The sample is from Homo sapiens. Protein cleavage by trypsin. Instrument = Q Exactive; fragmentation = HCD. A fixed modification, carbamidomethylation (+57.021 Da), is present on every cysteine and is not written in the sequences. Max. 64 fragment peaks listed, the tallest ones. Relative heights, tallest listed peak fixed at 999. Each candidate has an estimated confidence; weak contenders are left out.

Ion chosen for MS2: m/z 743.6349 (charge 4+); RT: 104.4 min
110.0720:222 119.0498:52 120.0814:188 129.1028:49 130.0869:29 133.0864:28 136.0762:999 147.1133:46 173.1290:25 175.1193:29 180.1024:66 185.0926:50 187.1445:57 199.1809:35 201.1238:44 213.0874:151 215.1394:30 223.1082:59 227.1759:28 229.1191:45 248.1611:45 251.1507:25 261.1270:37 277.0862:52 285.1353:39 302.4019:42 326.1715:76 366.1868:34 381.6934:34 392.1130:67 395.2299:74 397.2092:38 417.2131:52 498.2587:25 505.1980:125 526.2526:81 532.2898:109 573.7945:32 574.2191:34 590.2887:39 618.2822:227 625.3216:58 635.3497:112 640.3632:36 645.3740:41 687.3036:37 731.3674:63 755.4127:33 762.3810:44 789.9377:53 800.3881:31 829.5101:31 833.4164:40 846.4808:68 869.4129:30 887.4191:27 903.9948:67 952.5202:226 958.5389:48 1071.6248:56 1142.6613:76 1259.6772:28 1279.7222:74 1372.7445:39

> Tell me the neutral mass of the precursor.
It comes to 2970.510 Da, via (m/z − 1.00728) × 4.

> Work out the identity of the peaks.
136.08 (Imm-Y), 618.28 (b5), 952.52 (y17 2+), 110.07 (Imm-H), 120.08 (Imm-F), 213.09 (int PD), 505.20 (b4), 635.35 (y17 3+), 532.29 (y4), 526.25 (int PDLAE), 1142.66 (y10), 326.17 (b3-CH4SO), 395.23 (y3), 1279.72 (y11), 846.48 (y15 2+), 903.99 (y16 2+), 392.11 (int M[Oxidation]ED), 731.37 (b6), 625.32 (int PDLAEV), 1071.62 (y9), 789.94 (y14 2+), 277.09 (int M[Oxidation]E), 185.09 (int PD-CO), 129.10 (y1-H2O), 958.54 (y8), 147.11 (y1), 248.16 (y2), 229.12 (int DL), 201.12 (int LS), 645.37 (y5), 590.29 (a5), 285.14 (int HF), 397.21 (int PDLA), 261.13 (b2), 640.36 (y11 2+), 199.18 (int LL-CO), 800.39 (b7-H2O), 130.09 (y1-NH3), 227.18 (int LL), 887.42 (b8-H2O), 173.13 (int LS-CO), 251.15 (int IH)

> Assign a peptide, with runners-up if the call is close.
IM[Oxidation]EDLLSSYPDLAEVHALEALIHFTK, near certain, 99%

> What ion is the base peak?
Ion: Imm-Y. m/z: 136.0762. Corresponds to the immonium ion of tyrosine.